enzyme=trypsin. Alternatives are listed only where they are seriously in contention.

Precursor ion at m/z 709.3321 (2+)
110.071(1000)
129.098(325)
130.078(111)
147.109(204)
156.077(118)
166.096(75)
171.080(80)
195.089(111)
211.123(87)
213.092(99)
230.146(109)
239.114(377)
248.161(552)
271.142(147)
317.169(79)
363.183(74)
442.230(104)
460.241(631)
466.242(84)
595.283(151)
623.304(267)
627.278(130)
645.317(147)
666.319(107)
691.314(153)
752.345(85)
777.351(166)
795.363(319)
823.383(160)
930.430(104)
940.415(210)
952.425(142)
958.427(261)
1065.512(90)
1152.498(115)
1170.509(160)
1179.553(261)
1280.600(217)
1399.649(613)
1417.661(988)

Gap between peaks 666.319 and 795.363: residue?
The spacing of 129.044 matches glutamate (E), whose residue mass is 129.043.

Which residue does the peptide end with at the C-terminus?
K, lysine.

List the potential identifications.
HTNLEAEYPDTK (0.99)

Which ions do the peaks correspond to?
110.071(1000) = imm(H)
129.098(325) = ?
130.078(111) = ?
147.109(204) = ?
156.077(118) = ?
166.096(75) = ?
171.080(80) = ?
195.089(111) = ?
211.123(87) = ?
213.092(99) = ?
230.146(109) = ?
239.114(377) = b2
248.161(552) = y2
271.142(147) = ?
317.169(79) = ?
363.183(74) = y3
442.230(104) = y4-H2O
460.241(631) = y4
466.242(84) = b4
595.283(151) = b5
623.304(267) = y5
627.278(130) = b11-H2O^2
645.317(147) = ?
666.319(107) = b6
691.314(153) = ?
752.345(85) = y6
777.351(166) = b7-H2O
795.363(319) = b7
823.383(160) = y7
930.430(104) = a8
940.415(210) = b8-H2O
952.425(142) = y8
958.427(261) = b8
1065.512(90) = y9
1152.498(115) = b10-H2O
1170.509(160) = b10
1179.553(261) = y10
1280.600(217) = y11
1399.649(613) = ?
1417.661(988) = p

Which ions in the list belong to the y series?
y2, y3, y4, y5, y6, y7, y8, y9, y10 and y11.

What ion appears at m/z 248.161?
m/z 248.161 is assigned as y2, that is, the last 2 residues (TK), charge 1+.

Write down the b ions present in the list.
b2, b4, b5, b6, b7, b8 and b10.